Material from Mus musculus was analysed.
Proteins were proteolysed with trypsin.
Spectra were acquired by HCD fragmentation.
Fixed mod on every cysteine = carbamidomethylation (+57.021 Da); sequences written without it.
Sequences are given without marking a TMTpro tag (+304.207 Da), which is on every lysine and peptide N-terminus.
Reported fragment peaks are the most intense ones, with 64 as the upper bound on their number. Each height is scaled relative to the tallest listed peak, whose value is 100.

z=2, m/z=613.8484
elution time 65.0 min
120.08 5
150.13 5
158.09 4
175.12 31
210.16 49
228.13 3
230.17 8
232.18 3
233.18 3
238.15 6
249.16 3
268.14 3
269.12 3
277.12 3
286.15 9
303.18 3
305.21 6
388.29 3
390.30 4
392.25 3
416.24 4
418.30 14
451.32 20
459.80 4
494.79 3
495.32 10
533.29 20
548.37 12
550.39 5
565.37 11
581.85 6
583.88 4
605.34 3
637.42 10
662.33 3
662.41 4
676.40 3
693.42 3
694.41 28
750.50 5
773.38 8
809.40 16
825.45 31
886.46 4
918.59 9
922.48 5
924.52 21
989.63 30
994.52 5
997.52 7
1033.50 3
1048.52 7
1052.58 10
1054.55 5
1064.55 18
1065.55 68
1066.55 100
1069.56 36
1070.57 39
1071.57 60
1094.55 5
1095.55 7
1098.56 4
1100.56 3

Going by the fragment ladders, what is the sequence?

A neutral mass of 1225.682 Da follows from the precursor at m/z 613.8484 with charge 2+.

The y-ion series, read from the C-terminus, with a start of 19.018 (water plus a proton):
y1 175.12: +156.10 = R
y2 303.18: +128.06 = Q
y4 533.29: +230.11 = possibly E + T, or M + V
y5 662.33: +129.04 = E
y6 809.40: +147.07 = F
How far from the last y ion to MH+? 417.29 = L/I with the terminal +304.21

With a proton (1.007) as the starting point, the b ladder from the N-terminus reads:
b1 418.30: +417.29 = L/I with the terminal +304.21
b2 565.37: +147.07 = F
b3 694.41: +129.04 = E
b4 825.45: +131.04 = M
b5 924.52: +99.07 = V
b6 1052.58: +128.06 = Q
Whole peptide (MH+, less water) minus the last b ion: 156.10 = R

The peptide matched here is LFEMVQR; its mass is calculated as 1225.681 Da. The ladders do not distinguish L from I.

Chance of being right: 0.99
Ions assigned: imm(F) (120.08), y1-NH3 (158.09), y1 (175.12), y2-NH3 (286.15), y2 (303.18), cleaved tag (305.21), a1 (390.30), b1 (418.30), y4 (533.29), b2 (565.37), precursor-NH3++ (605.34), y5 (662.33), b3-H2O (676.40), b3 (694.41), y6 (809.40), b4 (825.45), b5 (924.52), b6 (1052.58)